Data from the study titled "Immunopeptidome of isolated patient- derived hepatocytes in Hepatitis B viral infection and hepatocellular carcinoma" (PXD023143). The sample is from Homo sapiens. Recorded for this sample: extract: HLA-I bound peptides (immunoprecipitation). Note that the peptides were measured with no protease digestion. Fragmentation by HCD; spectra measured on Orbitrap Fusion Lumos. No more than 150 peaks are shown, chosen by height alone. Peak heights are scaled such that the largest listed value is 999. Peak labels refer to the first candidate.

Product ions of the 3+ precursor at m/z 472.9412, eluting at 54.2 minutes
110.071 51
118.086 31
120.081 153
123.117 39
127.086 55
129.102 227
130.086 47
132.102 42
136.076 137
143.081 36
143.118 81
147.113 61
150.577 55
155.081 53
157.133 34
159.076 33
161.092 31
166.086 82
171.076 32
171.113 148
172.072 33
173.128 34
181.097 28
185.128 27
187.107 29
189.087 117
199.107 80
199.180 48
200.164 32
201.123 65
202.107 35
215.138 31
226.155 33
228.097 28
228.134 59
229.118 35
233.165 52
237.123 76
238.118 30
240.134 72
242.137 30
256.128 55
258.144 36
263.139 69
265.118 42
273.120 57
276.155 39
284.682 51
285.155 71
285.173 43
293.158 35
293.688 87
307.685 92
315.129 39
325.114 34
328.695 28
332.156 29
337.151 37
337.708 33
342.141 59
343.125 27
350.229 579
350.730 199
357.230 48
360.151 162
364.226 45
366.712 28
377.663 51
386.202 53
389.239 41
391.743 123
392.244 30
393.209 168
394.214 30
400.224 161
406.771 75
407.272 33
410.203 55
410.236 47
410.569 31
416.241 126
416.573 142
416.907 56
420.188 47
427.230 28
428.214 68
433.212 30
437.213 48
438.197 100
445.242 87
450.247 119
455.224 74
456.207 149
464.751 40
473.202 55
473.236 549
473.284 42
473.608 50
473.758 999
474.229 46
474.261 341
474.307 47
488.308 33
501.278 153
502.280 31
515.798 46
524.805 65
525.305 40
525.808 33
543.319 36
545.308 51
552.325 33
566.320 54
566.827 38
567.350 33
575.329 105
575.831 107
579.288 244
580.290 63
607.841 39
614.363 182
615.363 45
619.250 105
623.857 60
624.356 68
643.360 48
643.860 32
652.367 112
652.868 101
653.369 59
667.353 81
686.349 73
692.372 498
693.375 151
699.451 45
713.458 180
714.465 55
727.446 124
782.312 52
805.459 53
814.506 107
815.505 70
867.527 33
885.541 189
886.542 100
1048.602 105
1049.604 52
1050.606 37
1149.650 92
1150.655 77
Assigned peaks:
ion	m/z
y1-H2O	129.102
y1-NH3	130.086
imm(Y)	136.076
a2	143.118
y1	147.113
b2	171.113
int(GPT-H2O)	238.118
int(GPT)	256.128
y2-H2O	258.144
y2	276.155
y6^2+	357.230
y3	389.239
y11^3+	416.241
y11^3+ isotope	416.573
y11^3+ 2nd isotope	416.907
int(PTYA)	433.212
y4	488.308
y9-H2O^2+	515.798
y9^2+	524.805
y9^2+ isotope	525.305
y9^2+ 2nd isotope	525.808
y10-H2O^2+	566.320
y10-H2O^2+ isotope	566.827
int(PKVLE)	567.350
y10^2+	575.329
y10^2+ isotope	575.831
y11^2+	623.857
y11^2+ isotope	624.356
y12-H2O^2+	643.360
y12-H2O^2+ isotope	643.860
y12^2+	652.367
y12^2+ isotope	652.868
y12^2+ 2nd isotope	653.369
b7-H2O	686.349
y6	713.458
y6 isotope	714.465
y7	814.506
y7 isotope	815.505
y8-H2O	867.527
y8	885.541
y8 isotope	886.542
y9	1048.602
y9 isotope	1049.604
y9 2nd isotope	1050.606
y10	1149.650
y10 isotope	1150.655
Leading candidate: LGPTYATPKVLEK
Posterior probability: 0.99
Next best: none in contention
Mods: none; Formula: C66H109N15O19; Monoisotopic mass: 1415.8024 Da; Explained intensity: 28%; Bond coverage: 11 of 12; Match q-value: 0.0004; Protein: Trifunctional enzyme subunit beta, mitochondrial (HADHB, P55084); Position in protein: 353-365; Neutral mass: 1415.802 Da; Order taken from the database: P8-K9
Probably co-isolated: RTKDLIIEQRF [z=3] - y1 166.086, y3 450.247, b4 501.278, y4 579.288, b5 614.363, y5 692.372, b6 727.446, y6 805.459